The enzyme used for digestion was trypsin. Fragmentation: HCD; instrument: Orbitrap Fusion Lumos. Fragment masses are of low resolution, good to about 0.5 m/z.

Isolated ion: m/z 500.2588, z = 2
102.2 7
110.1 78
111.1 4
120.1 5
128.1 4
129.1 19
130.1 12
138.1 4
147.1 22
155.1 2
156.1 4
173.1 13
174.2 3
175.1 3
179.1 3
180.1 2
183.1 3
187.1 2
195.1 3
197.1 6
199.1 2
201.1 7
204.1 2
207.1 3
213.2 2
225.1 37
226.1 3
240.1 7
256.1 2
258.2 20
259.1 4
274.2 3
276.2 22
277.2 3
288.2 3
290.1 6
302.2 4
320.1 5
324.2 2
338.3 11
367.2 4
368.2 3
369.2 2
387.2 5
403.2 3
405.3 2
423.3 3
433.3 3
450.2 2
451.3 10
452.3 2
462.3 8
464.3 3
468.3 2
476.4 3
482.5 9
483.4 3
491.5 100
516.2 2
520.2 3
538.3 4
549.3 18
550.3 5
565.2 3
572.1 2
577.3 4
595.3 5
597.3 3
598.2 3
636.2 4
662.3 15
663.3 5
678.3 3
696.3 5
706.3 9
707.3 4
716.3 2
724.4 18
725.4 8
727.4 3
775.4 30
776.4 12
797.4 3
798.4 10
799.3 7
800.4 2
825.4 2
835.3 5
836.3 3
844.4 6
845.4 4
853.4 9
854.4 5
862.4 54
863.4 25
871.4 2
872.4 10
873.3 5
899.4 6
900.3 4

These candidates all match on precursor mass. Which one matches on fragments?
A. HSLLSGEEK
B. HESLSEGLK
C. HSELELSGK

A, i.e. HSLLSGEEK. Looking at matched b and y ions, we get 15 for A, 6 for B and 7 for C.

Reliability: near certain, 99%
Identified fragments: y(1)-H2O = 129.1; y(1) = 147.1; a(2) = 197.1; b(2)-H2O = 207.1; b(2) = 225.1; y(2)-H2O = 258.2; y(2) = 276.2; b(3)-H2O = 320.1; b(3) = 338.3; y(3)-H2O = 387.2; y(3) = 405.3; b(4)-H2O = 433.3; b(4) = 451.3; b(4) iso1 = 452.3; y(4) = 462.3; precursor-H2O²⁺ = 491.5; b(5)-H2O = 520.2; b(5) = 538.3; y(5) = 549.3; y(5) iso1 = 550.3; b(6)-H2O = 577.3; b(6) = 595.3; y(6) = 662.3; y(6) iso1 = 663.3; b(7)-H2O = 706.3; b(7)-H2O iso1 = 707.3; b(7) = 724.4; b(7) iso1 = 725.4; y(7) = 775.4; y(7) iso1 = 776.4; y(8)-H2O = 844.4; b(8) = 853.4; b(8) iso1 = 854.4; y(8) = 862.4; y(8) iso1 = 863.4